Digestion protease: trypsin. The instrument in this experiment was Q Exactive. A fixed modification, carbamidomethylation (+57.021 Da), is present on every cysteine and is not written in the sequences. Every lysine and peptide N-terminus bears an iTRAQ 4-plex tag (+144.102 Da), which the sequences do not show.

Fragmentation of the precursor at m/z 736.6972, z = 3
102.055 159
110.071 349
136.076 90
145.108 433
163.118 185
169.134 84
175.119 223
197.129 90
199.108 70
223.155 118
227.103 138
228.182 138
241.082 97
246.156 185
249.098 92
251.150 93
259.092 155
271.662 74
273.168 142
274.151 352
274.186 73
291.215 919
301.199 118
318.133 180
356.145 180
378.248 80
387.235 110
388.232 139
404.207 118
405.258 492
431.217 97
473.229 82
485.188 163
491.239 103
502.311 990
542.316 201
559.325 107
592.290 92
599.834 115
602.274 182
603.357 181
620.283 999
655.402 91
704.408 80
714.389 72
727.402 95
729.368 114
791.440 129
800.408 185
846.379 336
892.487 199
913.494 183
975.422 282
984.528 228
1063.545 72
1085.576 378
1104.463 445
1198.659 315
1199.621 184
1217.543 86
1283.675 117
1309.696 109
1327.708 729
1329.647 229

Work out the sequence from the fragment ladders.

The precursor at m/z 736.6972 with charge 3+ has a neutral mass of 2207.070 Da.

y ladder as read from the C-terminus, with water plus a proton (19.018) as the base:
y1 291.215: +272.197 = K(+144.10)
y2 405.258: +114.043 = N
y3 502.311: +97.053 = P
y4 603.357: +101.046 = T
y5 704.408: +101.051 = T
y6 791.440: +87.032 = S
y7 892.487: +101.047 = T
From the end of the y ladder to the whole peptide (MH+): 1315.59 = a gap that this step does not resolve

b fragments, read from the N-terminus, starting with one proton (1.007):
b1 273.168: +272.161 = Q with the terminal +144.10
b2 404.207: +131.039 = M
b3 491.239: +87.032 = S
b4 620.283: +129.044 = E
b6 846.379: +226.096 = a mass that would fit E + P
b7 975.422: +129.043 = E
b8 1104.463: +129.041 = E
b9 1217.543: +113.080 = L/I

Joining the ladders at b 1217.543 and y 892.487: 99.05 = V

Putting the steps together: QMSE[226.096 Da]EELVTSTTPNK. This is not a full sequence. I and L are not distinguished.

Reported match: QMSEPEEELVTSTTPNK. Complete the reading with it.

Gap 226.096 -> PE (226.095)
The peptide's calculated mass is 2207.087 Da.

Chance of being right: 90%
Peak labels:
291.215,y1
405.258,y2
502.311,y3
603.357,y4
704.408,y5
791.440,y6
892.487,y7
273.168,b1
404.207,b2
491.239,b3
620.283,b4
846.379,b6
975.422,b7
1104.463,b8
1217.543,b9
274.186,y1-NH3
388.232,y2-NH3
473.229,b3-H2O
602.274,b4-H2O
592.290,a4
199.108,int. TP
227.103,int. EP
241.082,int. EE-H2O
259.092,int. EE
356.145,int. EPE
485.188,int. EPEE
102.055,immonium E
145.108,whole tag